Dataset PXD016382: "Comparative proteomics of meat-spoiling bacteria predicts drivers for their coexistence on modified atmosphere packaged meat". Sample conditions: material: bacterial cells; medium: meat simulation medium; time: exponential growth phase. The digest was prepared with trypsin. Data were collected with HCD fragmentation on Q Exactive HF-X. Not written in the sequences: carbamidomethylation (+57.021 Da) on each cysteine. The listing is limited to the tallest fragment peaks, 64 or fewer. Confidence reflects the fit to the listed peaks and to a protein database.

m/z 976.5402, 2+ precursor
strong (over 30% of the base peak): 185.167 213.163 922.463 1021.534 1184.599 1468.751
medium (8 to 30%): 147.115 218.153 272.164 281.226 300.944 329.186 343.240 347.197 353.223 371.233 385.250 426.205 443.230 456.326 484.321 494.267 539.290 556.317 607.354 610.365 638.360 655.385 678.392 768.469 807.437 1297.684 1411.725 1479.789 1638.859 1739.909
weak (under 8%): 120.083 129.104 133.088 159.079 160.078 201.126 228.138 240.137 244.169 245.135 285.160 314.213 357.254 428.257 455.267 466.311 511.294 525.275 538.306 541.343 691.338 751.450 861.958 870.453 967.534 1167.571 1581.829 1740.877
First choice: IVTGLGNIYVDEALFEAK
Reliability: almost certain
Theoretical neutral mass: 1951.0302 Da | Precursor mass error: +18.2 ppm | Explained intensity: 79% | From protein: Formamidopyrimidine-DNA glycosylase (mutM, A0A7Z8CY35) | Location: 168-185 | Species: Carnobacterium divergens | Order not fixed by the main ion series: I1-V2
Identified fragments: 147.12 -> y1 +K; 218.15 -> y2 +A; 347.20 -> y3 +E; 494.27 -> y4 +F; 607.35 -> y5 +L; 678.39 -> y6 +A; 807.44 -> y7 +E; 922.46 -> y8 +D; 1021.53 -> y9 +V; 1184.60 -> y10 +Y; 1297.68 -> y11 +I; 1411.73 -> y12 +N; 1468.75 -> y13 +G; 1581.83 -> y14 +L; 1638.86 -> y15 +G; 1739.91 -> y16 +T; 870.45 -> y16 2+; 213.16 -> b2 +IV; 314.21 -> b3 +T; 371.23 -> b4 +G; 484.32 -> b5 +L; 541.34 -> b6 +G; 655.39 -> b7 +N; 768.47 -> b8 +I; 129.10 -> y1-H2O; 201.13 -> y2-NH3; 329.19 -> y3-H2O; 1167.57 -> y10-NH3; 353.22 -> b4-H2O; 466.31 -> b5-H2O; 638.36 -> b7-NH3; 751.45 -> b8-NH3; 185.17 -> a2; 343.24 -> a4; 456.33 -> a5; 967.53 -> prec-H2O 2+; 159.08 -> int. TG; 228.14 -> int. NI; 272.16 -> int. TGL; 285.16 -> int. LGN; 120.08 -> immonium F